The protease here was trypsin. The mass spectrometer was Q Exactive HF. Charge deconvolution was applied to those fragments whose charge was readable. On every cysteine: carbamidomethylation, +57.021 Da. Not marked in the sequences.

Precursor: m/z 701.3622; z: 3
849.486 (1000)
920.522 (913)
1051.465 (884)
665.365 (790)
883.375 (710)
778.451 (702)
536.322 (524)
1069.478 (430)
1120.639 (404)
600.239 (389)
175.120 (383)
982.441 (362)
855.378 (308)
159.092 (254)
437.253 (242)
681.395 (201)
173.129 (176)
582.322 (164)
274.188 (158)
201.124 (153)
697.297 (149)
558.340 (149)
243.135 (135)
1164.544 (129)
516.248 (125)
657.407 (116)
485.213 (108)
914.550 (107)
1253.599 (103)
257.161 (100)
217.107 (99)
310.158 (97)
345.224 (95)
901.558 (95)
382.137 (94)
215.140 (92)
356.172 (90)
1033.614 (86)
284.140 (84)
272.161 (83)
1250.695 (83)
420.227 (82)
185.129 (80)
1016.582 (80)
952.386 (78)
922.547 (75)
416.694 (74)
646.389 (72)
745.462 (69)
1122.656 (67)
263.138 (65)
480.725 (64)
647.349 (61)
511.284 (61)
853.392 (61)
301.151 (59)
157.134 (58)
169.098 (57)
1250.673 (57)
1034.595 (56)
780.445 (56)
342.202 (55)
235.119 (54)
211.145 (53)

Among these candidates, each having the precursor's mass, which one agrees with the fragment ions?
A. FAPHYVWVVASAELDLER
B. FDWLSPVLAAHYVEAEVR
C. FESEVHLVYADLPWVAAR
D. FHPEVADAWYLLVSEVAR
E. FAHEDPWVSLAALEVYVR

E.

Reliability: 99%
Peak assignments:
internal-LA-28 157.134
imm W 159.092
internal-SL-28 173.129
y1 175.120
internal-LA 185.129
internal-SL 201.124
internal-LE-28 215.140
internal-LE 243.135
y2-17 257.161
internal-VY 263.138
internal-SLA 272.161
y2 274.188
internal-PW 284.140
internal-LEV 342.202
b3 356.172
internal-HED 382.137
y3-17 420.227
y3 437.253
b4 485.213
y4 536.322
b5 600.239
y5-18 647.349
y5 665.365
b6 697.297
y6 778.451
y7 849.486
a7 855.378
b7 883.375
y8 920.522
b8 982.441
y9-17 1016.582
y9 1033.614
b9-18 1051.465
b9 1069.478
y10 1120.639
b10-18 1164.544
b11 1253.599